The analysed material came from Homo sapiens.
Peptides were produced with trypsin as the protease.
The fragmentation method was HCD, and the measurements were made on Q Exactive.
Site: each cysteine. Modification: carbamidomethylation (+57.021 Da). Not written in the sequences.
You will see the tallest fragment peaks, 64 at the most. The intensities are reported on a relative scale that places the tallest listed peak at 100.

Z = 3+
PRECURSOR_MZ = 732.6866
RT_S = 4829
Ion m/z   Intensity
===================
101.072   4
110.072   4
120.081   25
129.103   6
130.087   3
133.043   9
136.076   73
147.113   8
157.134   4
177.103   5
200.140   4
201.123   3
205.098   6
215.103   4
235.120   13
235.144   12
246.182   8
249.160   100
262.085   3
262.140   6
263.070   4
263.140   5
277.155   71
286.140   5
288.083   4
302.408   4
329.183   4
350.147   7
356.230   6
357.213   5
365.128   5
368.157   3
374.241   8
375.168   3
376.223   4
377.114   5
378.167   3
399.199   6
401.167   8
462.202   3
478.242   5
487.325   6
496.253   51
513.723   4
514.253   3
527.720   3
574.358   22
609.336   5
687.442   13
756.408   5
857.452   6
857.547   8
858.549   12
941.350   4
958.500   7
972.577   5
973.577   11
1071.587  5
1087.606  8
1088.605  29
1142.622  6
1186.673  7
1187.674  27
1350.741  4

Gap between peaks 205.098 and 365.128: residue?
A gap of 160.030 fits cysteine (C) with carbamidomethylation, residue mass 160.031.

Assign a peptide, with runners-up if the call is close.
FGCTVDM(+15.99)NIALTTFIPHDK
How sure: high

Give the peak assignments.
110.072 imm(H) | 120.081 imm(F) | 129.103 y1-H2O | 130.087 y1-NH3 | 133.043 imm(C(cam)) | 147.113 y1 | 177.103 a2 | 205.098 b2 | 262.140 y2 | 350.147 internal-PHD | 365.128 b3 | 375.168 internal-M(+15.99)NI | 377.114 internal-DM(+15.99)N | 399.199 y3 | 478.242 y4-H2O | 496.253 y4 | 609.336 y5 | 756.408 y6 | 857.452 y7 | 941.350 b8 | 958.500 y8 | 1071.587 y9 | 1142.622 y10

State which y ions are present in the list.
y1, y2, y3, y4, y5, y6, y7, y8, y9 and y10.

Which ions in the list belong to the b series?
b2, b3 and b8.